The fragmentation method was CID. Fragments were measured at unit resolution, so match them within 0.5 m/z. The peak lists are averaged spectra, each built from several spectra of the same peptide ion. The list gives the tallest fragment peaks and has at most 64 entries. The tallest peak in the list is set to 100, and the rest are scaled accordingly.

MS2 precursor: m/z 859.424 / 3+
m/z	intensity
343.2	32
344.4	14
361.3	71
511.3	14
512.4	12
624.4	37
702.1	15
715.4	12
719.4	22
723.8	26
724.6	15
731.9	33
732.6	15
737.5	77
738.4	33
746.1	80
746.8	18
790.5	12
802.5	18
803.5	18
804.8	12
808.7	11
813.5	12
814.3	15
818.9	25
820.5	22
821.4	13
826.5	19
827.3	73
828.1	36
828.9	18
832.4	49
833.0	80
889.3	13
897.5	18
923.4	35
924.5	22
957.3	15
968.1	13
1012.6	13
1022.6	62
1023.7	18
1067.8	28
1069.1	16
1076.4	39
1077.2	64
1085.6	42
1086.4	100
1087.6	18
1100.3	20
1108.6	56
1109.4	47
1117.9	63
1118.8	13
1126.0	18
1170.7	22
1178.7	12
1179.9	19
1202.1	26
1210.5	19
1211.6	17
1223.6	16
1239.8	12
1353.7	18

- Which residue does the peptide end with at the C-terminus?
  That is arginine (R).

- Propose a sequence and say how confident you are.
  (+229.16)-LPAILVC(+57.02)ENNHYGM(+15.99)GTAEWR, secure

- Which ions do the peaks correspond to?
  343.2 (b1), 361.3 (y2), 511.3 (b3), 624.4 (b4), 719.4 (y6), 737.5 (b5), 738.4 (b5 iso1), 746.1 (b11^2), 827.3 (b12^2), 923.4 (y8), 924.5 (y8 iso1), 968.1 (y16-H2O^2), 1069.1 (y18^2), 1086.4 (y9), 1087.6 (y9 iso1), 1108.6 (b18^2), 1117.9 (y19^2), 1223.6 (y10), 1239.8 (b9), 1353.7 (b10)

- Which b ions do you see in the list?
  b1, b3, b4, b5, b9, b10, b11, b12 and b18.

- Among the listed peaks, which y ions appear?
  y2, y6, y8, y9, y10, y18 and y19.

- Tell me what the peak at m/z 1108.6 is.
  mz=1108.6; ion=b18^2; description=the first 18 residues (LPAILVCENNHYGMGTAE), charge 2+